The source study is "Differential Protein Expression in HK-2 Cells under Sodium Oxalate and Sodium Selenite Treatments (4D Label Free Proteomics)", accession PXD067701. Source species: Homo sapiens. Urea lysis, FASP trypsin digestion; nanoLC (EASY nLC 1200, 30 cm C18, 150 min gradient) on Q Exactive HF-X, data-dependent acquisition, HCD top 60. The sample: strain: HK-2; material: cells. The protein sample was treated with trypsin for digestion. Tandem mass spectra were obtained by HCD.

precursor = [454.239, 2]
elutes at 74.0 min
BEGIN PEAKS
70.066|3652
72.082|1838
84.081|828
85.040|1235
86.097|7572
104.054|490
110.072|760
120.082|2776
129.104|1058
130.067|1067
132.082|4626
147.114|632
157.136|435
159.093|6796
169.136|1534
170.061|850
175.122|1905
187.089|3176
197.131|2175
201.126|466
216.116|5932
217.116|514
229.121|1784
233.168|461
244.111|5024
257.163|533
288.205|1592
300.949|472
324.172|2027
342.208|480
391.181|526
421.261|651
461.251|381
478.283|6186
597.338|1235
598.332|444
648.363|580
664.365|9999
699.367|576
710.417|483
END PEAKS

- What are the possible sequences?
  GWWGFVR, probability 0.95

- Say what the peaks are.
  664.365 [y5], 159.093 [Imm-W], 478.283 [y4], 216.116 [a2], 244.111 [b2], 120.082 [Imm-F], 324.172 [y5-NH3^2+], 175.122 [y1], 72.082 [Imm-V], 421.261 [y3], 257.163 [y2-NH3], 391.181 [int(WGF)]

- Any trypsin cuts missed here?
  None were missed.

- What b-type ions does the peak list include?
  b2.